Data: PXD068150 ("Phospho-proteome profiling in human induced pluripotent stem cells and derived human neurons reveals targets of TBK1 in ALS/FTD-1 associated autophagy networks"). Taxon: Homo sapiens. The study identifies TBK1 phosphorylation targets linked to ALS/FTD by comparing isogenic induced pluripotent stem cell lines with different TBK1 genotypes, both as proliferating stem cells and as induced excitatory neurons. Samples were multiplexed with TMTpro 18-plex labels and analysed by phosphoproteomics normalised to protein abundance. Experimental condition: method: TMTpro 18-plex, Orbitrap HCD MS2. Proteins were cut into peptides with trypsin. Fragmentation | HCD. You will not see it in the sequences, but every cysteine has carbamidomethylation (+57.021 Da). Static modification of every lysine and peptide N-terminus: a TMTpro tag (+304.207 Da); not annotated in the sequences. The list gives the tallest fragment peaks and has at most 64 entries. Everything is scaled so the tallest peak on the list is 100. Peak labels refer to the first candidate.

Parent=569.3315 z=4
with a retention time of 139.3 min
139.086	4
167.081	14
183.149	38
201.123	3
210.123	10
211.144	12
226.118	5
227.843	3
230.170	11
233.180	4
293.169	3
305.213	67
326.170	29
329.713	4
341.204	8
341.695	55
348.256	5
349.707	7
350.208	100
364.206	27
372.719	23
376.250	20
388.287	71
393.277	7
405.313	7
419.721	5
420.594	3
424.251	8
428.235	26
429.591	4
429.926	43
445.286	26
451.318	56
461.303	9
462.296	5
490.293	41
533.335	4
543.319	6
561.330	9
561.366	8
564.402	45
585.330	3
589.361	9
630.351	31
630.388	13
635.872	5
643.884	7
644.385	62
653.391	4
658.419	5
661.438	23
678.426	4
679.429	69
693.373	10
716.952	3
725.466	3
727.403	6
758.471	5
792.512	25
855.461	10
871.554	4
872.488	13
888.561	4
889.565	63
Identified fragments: 183.15 = PL-CO internal | 211.14 = PL internal | 226.12 = PQ internal | 305.21 = whole tag | 326.17 = PLD internal | 348.26 = a1 | 376.25 = b1 | 445.29 = y5++ | 451.32 = y1 | 462.30 = a2 | 490.29 = b2 | 533.34 = a3 | 543.32 = b3-H2O | 561.33 = b3 | 561.37 = QK internal | 564.40 = y2 | 630.35 = b4-H3PO4 | 644.39 = b7-H3PO4++ | 658.42 = PQK internal | 661.44 = y6++ | 679.43 = y3 | 693.37 = b7++ | 716.95 = y7-NH3++ | 725.47 = y7++ | 727.40 = b5-H3PO4 | 758.47 = KPLD internal | 792.51 = y4 | 855.46 = b6-H3PO4 | 871.55 = y5-H2O | 889.57 = y5
Peptide: ANAS(ph)PQKPLDLK
Confidence: confident
Modifications: phosphorylation on S4
Calculated monoisotopic mass: 2273.2966 Da
Error: +0.1 ppm
Matched intensity: 57%
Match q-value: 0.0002